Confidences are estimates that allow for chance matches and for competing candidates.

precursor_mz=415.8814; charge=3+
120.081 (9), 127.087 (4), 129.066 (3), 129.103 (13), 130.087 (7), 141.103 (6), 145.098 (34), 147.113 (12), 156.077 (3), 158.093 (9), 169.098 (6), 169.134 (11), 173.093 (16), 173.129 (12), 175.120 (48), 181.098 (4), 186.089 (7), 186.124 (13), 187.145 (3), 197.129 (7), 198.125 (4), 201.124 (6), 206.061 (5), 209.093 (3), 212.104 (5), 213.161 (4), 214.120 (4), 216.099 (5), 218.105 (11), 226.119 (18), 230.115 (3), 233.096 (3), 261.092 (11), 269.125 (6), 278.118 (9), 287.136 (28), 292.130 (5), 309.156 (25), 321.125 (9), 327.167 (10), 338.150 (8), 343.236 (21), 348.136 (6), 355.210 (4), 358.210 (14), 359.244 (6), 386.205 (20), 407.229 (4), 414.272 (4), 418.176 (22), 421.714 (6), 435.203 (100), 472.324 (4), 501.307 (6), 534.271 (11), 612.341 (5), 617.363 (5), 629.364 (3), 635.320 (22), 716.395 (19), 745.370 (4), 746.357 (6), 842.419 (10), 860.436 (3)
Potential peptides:
1. TANVPQTVPM(+31.99)R [good]
Modifications: dioxidation on M10; Molecular formula: C51H88N16O18S; Theoretical neutral mass: 1244.6183 Da; Error: +3.2 ppm; Explained intensity: 73%; Backbone bonds with an ion: 8 of 10; Measured neutral mass: 1244.622 Da
Fragment ions:
175.120: y1
338.150: y2
435.203: y3
218.105: y3²⁺
534.271: y4
635.320: y5
860.436: y7
173.093: b2
287.136: b3
386.205: b4
158.093: y1-NH3
321.125: y2-NH3
418.176: y3-NH3
309.156: y5-H2O²⁺
745.370: y6-H2O
746.357: y6-NH3
842.419: y7-H2O
421.714: y7-H2O²⁺
269.125: b3-H2O
145.098: a2
358.210: a4
169.134: int(VP-CO)
173.129: int(TV-CO)
186.089: int(AN)
186.124: int(NV-CO)
197.129: int(VP)
198.125: int(PQ-CO)
201.124: int(TV)
212.104: int(QT-H2O)
214.120: int(NV)
226.119: int(PQ)
230.115: int(QT)
233.096: int(PM(+31.99)-CO)
261.092: int(PM(+31.99))
327.167: int(PQT)

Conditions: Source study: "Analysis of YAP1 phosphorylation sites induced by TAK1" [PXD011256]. Species of origin: Homo sapiens. Recorded for this sample: strain: HEK293T; material: cells; genotype: Flag-YAP with HA-TAK1 overexpression; extract: anti-Flag immunoprecipitate (YAP). Protein cleavage by trypsin. The fragmentation method was HCD, and the measurements were made on LTQ Orbitrap Elite.